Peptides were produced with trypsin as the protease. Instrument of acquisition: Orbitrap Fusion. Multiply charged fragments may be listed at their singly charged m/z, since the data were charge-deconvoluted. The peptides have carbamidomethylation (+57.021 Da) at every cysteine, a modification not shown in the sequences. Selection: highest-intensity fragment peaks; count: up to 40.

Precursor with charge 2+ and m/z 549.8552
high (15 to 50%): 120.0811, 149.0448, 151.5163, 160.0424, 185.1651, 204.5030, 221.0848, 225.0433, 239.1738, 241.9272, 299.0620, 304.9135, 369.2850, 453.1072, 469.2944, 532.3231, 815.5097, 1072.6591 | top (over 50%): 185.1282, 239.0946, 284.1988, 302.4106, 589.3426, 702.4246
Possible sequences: {"LAVLLGPLFR": "99%"}
Chemical formula: C54H91N13O11
Theoretical neutral mass: 1097.6961 Da
Precursor error: -0.2 ppm
Matched intensity: 41%
Observed mass: 1097.696 Da
Ion assignments:
y5	589.3426
b2	185.1282
b3	284.1988
y6	702.4246
y7	815.5097
immonium F	120.0811
y4	532.3231